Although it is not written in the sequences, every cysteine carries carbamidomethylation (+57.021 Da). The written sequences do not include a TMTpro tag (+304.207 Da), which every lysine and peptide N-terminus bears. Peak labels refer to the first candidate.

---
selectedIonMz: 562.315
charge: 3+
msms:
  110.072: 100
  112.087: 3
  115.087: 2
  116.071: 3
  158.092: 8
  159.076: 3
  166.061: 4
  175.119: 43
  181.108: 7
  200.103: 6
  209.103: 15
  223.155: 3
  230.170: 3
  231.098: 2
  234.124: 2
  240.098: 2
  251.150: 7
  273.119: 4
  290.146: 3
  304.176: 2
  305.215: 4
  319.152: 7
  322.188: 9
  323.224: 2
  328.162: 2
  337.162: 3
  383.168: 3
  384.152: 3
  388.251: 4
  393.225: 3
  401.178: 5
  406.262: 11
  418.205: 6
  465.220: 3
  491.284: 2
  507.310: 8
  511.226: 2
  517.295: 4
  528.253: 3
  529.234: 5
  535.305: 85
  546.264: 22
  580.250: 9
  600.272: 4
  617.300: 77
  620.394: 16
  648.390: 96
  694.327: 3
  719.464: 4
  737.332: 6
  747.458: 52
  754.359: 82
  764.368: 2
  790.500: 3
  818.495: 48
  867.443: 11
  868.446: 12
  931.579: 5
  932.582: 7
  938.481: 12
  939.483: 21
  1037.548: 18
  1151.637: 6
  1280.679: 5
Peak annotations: 175.12 (y1), 290.15 (y2), 418.21 (y3), 546.26 (y4), 617.30 (y5), 754.36 (y6), 867.44 (y7), 938.48 (y8), 1037.55 (y9), 406.26 (b1), 535.31 (b2), 648.39 (b3), 747.46 (b4), 818.50 (b5), 931.58 (b6), 158.09 (y1-NH3), 273.12 (y2-NH3), 401.18 (y3-NH3), 528.25 (y4-H2O), 529.23 (y4-NH3), 600.27 (y5-NH3), 737.33 (y6-NH3), 517.30 (b2-H2O), 507.31 (a2), 620.39 (a3), 719.46 (a4), 790.50 (a5), 181.11 (internal HA-CO), 200.10 (internal AQ), 209.10 (internal HA), 223.16 (internal LH-CO), 251.15 (internal LH), 322.19 (internal ALH), 328.16 (internal AQQ), 337.16 (internal HAQ), 393.23 (internal ALHA), 465.22 (internal HAQQ), 110.07 (immonium H), 112.09 (immonium R-NH3), 305.22 (whole tag), 868.45 (y7 M+1)
First choice: TEIVALHAQQDR
Conf.: near certain
Share of listed intensity explained: 89%
Cleavages seen: 11 of 11
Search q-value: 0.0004
Source protein: Mitochondrial calcium uniporter regulator 1 (MCUR1, Q96AQ8)
Organism: Homo sapiens
Precursor neutral mass: 1683.923 Da

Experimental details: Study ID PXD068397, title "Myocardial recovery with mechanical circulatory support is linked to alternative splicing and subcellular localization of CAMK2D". The sample material stems from Homo sapiens. Digest: trypsin. Instrument of acquisition: Q Exactive HF-X. Charge deconvolution was applied to those fragments whose charge was readable.